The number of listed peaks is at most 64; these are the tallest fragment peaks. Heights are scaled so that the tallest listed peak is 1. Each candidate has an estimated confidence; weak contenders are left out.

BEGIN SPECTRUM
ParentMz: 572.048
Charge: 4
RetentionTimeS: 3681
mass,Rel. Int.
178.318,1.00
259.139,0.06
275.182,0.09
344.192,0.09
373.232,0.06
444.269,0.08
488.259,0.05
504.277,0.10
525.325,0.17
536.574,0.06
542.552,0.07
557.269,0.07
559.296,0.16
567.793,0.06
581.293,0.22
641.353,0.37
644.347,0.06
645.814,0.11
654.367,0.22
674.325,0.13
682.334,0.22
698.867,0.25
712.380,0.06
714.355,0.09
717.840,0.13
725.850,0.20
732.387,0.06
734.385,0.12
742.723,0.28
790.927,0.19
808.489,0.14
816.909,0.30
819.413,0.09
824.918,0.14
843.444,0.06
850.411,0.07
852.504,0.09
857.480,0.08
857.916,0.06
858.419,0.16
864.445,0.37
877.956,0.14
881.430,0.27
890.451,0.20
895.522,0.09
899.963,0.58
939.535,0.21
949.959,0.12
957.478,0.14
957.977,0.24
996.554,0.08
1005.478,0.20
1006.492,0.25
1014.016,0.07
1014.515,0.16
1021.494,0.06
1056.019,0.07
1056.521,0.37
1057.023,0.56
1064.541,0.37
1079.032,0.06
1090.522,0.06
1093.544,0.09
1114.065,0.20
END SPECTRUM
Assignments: 504.277 y4, 1021.494 y9, 682.334 y12^2, 725.850 y13^2, 824.918 y15^2, 957.977 y17^2, 1014.515 y18^2, 373.232 z3, 488.259 z4, 559.296 z5, 819.413 z7, 890.451 z8, 1005.478 z9, 581.293 z10^2, 645.814 z11^2, 674.325 z12^2, 717.840 z13^2, 816.909 z15^2, 881.430 z16^2, 949.959 z17^2, 1006.492 z18^2, 1057.023 z19^2, 275.182 c2, 525.325 c4, 654.367 c5, 852.504 c7, 939.535 c8, 996.554 c9, 641.353 c11^2, 698.867 c12^2, 734.385 c13^2, 790.927 c14^2, 864.445 c15^2, 899.963 c16^2, 957.478 c17^2, 1014.016 c18^2, 1064.541 c19^2, 259.139 y2-17, 1056.521 y19-17^2, 567.793 prec-17^4
Sequences that fit: {"RTLHEVVSGERDALM(+15.99)ADITR": "99%"}
Molecular formula: C94H161N31O33S; Intensity explained: 71%; Backbone bonds with an ion: 18 of 19

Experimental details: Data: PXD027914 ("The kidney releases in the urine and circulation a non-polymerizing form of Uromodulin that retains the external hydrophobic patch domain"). Conditions of this sample: organism: Homo sapiens; method: Orbitrap Fusion Lumos, trypsin digest, EThcD. Proteolysis was carried out with trypsin. MS/MS fragmentation: EThcD.